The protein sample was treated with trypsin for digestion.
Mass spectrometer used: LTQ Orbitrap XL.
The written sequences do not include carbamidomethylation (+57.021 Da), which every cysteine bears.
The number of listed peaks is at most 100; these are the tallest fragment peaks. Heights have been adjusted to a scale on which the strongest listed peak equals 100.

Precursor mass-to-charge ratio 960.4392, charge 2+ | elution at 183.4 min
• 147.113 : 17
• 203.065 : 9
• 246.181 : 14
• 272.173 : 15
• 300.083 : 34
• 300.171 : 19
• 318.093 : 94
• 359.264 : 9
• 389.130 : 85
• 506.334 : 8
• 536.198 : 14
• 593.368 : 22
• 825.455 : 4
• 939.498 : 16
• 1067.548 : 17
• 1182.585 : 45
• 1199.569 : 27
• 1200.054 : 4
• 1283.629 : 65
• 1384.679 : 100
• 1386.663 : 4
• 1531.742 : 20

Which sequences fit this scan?
DSDAFTTDQNTMSFLVK
Conf.: confident

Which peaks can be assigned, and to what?
mz,ion
1384.68,y12
318.09,b3
389.13,b4
1283.63,y11
1182.59,y10
300.08,b3-H2O
593.37,y5
1531.74,y13
1067.55,y9
147.11,y1
939.50,y8
246.18,y2
536.20,b5
203.07,b2
359.26,y3
506.33,y4
825.46,y7

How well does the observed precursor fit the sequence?
Compared with the calculated m/z (960.4382), the error amounts to +1.0 ppm.